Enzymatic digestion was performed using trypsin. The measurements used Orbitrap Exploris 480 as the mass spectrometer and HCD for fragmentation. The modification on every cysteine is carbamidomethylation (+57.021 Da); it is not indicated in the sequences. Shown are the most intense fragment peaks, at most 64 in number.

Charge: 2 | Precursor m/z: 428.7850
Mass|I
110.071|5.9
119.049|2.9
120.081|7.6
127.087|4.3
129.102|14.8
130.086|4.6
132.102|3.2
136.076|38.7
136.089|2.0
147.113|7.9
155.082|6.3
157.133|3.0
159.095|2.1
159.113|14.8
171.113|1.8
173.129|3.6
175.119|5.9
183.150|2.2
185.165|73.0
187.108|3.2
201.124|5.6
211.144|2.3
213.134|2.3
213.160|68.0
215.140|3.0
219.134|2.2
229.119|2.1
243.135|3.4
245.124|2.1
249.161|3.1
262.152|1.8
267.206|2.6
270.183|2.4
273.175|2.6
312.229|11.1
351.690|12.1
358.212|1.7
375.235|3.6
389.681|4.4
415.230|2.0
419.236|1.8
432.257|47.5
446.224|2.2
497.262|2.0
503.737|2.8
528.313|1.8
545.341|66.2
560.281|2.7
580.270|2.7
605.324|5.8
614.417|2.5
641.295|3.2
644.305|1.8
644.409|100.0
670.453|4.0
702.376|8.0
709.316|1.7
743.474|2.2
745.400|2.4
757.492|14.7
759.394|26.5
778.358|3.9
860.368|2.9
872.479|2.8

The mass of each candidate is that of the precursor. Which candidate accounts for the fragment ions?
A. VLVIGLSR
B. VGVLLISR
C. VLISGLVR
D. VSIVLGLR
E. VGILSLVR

The answer is VLVIGLSR, option A.

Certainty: 99%
Ions assigned: 175.119 (y1); 262.152 (y2); 375.235 (y3); 432.257 (y4); 545.341 (y5); 273.175 (y5++); 644.409 (y6); 757.492 (y7); 213.160 (b2); 312.229 (b3); 245.124 (y2-NH3); 358.212 (y3-NH3); 415.230 (y4-NH3); 528.313 (y5-NH3); 185.165 (a2); 171.113 (int. IG); 173.129 (int. LS-CO); 201.124 (int. LS); 270.183 (int. VIG)